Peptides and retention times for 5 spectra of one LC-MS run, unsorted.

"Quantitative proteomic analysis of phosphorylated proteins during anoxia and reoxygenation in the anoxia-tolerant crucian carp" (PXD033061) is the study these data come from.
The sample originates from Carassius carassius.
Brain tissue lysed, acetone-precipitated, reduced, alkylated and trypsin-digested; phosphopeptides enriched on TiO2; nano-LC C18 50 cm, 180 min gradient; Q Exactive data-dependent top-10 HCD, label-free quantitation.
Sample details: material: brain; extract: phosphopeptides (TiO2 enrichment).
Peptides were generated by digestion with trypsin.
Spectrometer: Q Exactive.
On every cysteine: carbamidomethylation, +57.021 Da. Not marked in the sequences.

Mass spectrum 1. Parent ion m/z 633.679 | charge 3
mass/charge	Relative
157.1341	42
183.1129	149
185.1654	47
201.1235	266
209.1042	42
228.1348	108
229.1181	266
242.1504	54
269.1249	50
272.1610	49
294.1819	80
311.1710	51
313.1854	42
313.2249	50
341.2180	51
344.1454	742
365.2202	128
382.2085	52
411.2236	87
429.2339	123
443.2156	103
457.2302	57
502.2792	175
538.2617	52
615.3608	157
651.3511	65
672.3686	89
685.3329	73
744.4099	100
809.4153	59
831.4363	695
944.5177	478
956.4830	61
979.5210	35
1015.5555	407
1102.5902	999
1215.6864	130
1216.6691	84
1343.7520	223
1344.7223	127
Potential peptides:
* IDDLVGALSALSELHAFK, 99%
Peak assignments: y10 1102.5902; b3 344.1454; y7 831.4363; y8 944.5177; y9 1015.5555; a2 201.1235; b2 229.1181; y4 502.2792; y5 615.3608; y3++ 183.1129; y11 1215.6864; y3 365.2202; a4 429.2339; internal VGA 228.1348; internal DDLV 443.2156; y6 744.4099; y13++ 672.3686; y2 294.1819; b4 457.2302; internal GAL 242.1504; internal LVGA 341.2180; internal ALS 272.1610; internal HA 209.1042
Retention time: 161.2 min

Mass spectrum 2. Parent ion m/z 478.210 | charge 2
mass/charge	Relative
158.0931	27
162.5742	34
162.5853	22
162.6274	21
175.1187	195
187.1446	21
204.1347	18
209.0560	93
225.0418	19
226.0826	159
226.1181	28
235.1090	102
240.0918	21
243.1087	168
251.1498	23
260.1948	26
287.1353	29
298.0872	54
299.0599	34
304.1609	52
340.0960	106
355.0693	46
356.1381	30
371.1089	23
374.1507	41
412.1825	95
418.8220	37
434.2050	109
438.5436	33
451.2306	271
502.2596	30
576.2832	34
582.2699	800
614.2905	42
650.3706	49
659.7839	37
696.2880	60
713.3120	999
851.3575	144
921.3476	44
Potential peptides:
* NQMMFER, 99%
Peak assignments: y5 713.3120; y4 582.2699; y3 451.2306; y1 175.1187; b2 243.1087; b2-NH3 226.0826; y3-NH3 434.2050; y6-H2O++ 412.1825; y5-NH3 696.2880; y2 304.1609; b3 374.1507; b3-H2O 356.1381; y2-NH3 287.1353; y1-NH3 158.0931
Retention time: 36.4 min

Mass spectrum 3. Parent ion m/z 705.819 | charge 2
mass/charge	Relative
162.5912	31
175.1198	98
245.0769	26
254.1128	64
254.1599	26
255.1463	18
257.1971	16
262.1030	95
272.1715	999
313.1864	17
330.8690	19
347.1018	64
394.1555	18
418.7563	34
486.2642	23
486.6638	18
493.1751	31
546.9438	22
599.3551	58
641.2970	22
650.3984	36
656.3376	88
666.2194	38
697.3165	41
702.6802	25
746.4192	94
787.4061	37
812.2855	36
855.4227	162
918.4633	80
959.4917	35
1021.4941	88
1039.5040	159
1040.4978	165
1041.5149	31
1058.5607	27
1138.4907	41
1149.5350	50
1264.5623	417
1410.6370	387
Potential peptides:
* KKNDIFGDCADQ, 99%
Peak assignments: b11 1264.5623; precursor 1410.6370; y2 262.1030; b6 746.4192; b8 918.4633; internal DCA 347.1018; b5 599.3551; b10 1149.5350; y7 812.2855; y4 493.1751; y2-NH3 245.0769; b4 486.2642; b2 257.1971
Retention time: 26.5 min

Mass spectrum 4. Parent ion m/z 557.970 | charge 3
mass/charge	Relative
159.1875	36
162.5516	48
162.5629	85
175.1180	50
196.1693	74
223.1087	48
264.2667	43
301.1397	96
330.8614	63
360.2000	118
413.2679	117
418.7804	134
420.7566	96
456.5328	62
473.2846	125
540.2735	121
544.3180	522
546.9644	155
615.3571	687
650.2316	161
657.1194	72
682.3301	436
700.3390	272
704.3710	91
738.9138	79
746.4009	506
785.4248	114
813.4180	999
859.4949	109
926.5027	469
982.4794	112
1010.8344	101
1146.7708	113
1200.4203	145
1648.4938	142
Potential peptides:
* DRGNVASLLMAALQGR, 99%
Peak assignments: b8 813.4180; y6 615.3571; y5 544.3180; y7 746.4009; b9 926.5027; b7-H2O 682.3301; b7 700.3390; y4 473.2846; y3 360.2000; a8 785.4248; y8 859.4949; y1 175.1180
Retention time: 148.9 min

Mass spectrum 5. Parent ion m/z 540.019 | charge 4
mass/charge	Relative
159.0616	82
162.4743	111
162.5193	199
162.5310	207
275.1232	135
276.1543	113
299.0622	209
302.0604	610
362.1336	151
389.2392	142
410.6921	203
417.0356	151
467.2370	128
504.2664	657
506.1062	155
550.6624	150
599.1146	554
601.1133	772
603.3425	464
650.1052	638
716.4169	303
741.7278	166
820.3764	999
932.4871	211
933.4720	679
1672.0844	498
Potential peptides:
* HHMTIAEIYESELVDIEK, 99%
Peak assignments: b7 820.3764; b8 933.4720; y4 504.2664; y5 603.3425; y6 716.4169; y8 932.4871; b7++ 410.6921; y3 389.2392; b2 275.1232; b8++ 467.2370; y2 276.1543
Retention time: 117.4 min